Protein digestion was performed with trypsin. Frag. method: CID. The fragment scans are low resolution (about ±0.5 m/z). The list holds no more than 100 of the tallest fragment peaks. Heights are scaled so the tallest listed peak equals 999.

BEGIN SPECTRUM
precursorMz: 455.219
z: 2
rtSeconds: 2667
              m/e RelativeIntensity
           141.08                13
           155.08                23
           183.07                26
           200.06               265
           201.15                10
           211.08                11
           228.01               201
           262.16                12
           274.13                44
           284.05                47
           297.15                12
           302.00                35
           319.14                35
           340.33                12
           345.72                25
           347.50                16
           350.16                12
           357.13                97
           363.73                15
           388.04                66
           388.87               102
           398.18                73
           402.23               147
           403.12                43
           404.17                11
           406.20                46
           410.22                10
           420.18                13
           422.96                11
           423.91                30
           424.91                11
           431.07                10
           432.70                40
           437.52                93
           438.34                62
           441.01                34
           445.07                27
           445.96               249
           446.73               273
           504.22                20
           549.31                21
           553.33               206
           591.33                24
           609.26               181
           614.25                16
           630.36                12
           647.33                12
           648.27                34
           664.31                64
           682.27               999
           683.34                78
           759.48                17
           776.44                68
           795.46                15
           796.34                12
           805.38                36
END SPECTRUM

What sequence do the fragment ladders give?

The precursor at m/z 455.219 with charge 2+ has a neutral mass of 908.423 Da.

Start at 19.018 (water plus a proton) and follow the y series from the C-terminus:
y 319.14: +300.12 = a gap consistent with H + Y, or N + W
y 406.20: +87.06 = S
y 553.33: +147.13 = F
y 682.27: +128.94 = E
From: last y ion; to: whole peptide (MH+); difference: 227.16 = a gap consistent with A + R, or K/Q + V, or L/I + N

b-ion series, N-terminus onward, starting at 1.007 (a proton):
b2 228.01: +227.00 = a gap consistent with A + R, or K/Q + V, or L/I + N
b3 357.13: +129.12 = E
b 591.33: +234.20 = an unread stretch
b 648.27: +56.94 = G
b 776.44: +128.17 = K/Q
How far from the last b ion to MH+ minus water? 114.98 = D

Result: [227.00]EFSG(K/Q)D, incomplete where a mass is shown.

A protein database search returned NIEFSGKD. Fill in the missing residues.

NI accounts for the 227.00 gap (calc. 227.127).
Calculated mass 908.424 Da; observed 908.423 Da.

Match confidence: very high
Annotated peaks: a_2 200.06 | b_2 228.01 | y_3 319.14 | b_3 357.13 | b_7^2+ 388.87 | y_7^2+ 398.18 | y_4 406.20 | prec-H2O^2+ 445.96 | y_5 553.33 | b_5 591.33 | b_6 648.27 | y_6-H2O 664.31 | y_6 682.27 | y_6 iso1 683.34 | b_7 776.44